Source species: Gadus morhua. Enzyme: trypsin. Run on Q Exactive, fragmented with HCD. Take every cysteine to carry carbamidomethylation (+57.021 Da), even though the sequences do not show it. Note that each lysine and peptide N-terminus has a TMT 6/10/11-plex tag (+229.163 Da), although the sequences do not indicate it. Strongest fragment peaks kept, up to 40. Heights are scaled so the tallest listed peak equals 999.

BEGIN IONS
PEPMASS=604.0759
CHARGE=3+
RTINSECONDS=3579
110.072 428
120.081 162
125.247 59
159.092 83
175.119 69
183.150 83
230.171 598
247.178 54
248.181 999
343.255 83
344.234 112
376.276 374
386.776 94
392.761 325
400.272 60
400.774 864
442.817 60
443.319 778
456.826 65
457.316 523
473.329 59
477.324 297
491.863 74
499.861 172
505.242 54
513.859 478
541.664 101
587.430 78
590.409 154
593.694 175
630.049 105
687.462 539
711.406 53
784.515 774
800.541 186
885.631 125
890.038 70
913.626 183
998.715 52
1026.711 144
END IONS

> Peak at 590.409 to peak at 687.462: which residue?
Delta = 97.053; match: proline (P) (residue mass 97.053).

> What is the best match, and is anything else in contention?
{"KVNILPPLTK": "99%"}

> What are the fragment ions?
230.171 = cleaved tag, 344.234 = y4^2, 376.276 = y1, 392.761 = y5^2, 400.774 = b3^2, 457.316 = b4^2, 477.324 = y2, 513.859 = b5^2, 587.430 = b1, 590.409 = y3, 687.462 = y4, 784.515 = y5, 800.541 = b3, 885.631 = a4, 913.626 = b4, 998.715 = a5, 1026.711 = b5

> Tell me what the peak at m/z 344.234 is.
Peak m/z 344.234 -> y4^2: the last 4 residues (PLTK), charge 2+.

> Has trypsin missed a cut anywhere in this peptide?
Yes; the enzyme missed 1, after K1.

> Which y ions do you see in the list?
y1, y2, y3, y4 and y5.

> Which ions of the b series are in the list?
b1, b3, b4 and b5.